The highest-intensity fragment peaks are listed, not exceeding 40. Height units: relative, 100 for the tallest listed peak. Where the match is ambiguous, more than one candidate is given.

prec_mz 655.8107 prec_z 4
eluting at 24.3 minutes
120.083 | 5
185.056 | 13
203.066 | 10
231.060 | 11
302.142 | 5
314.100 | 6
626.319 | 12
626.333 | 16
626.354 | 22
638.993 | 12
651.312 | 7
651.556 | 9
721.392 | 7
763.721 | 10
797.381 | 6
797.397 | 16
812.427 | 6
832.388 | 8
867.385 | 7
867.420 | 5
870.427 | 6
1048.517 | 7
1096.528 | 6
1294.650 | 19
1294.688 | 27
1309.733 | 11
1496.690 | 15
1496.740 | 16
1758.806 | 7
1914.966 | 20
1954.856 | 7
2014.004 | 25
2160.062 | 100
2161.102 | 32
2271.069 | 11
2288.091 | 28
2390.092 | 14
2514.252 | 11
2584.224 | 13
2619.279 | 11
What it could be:
1. DDTQFVRFDSDAASPRGEPRAPW: 0.90
Elemental formula: C114H166N34O38
Mass error: +1.3 ppm
Intensity explained: 31%
Bonds covered: 7 of 22
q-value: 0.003
Neutral mass: 2619.214 Da
Residues whose order the peaks leave open: Q4-F5, V6-R7, F8-D9, S10-D11, A12-E18, P19-W23
Annotated peaks: 626.333 = y5; 1294.650 = y12; 1496.740 = y14; 1758.806 = y16; 2014.004 = y18; 763.721 = y20^3+; 797.397 = y21^3+; 231.060 = b2; 1048.517 = y9-NH3; 797.381 = y15-H2O^2+; 2271.069 = y20-H2O; 314.100 = b3-H2O; 203.066 = a2; 651.312 = p-H2O^4+; 651.556 = p-NH3^4+; 120.083 = F immonium

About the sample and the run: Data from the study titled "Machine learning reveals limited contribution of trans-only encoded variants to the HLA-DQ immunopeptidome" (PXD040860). Source species: Homo sapiens. Recorded for this sample: run type: fraction series; strain: IHW09031; material: HLA-homozygous B lymphoblastoid cells; medium: RPMI with 15% fetal bovine serum and sodium pyruvate; extract: HLA-DQ-bound peptides (SPVL3 antibody affinity eluate); fraction: RP-HPLC fraction 22. No digest: the peptides were measured without adding a protease. The spectra were recorded on TripleTOF 5600.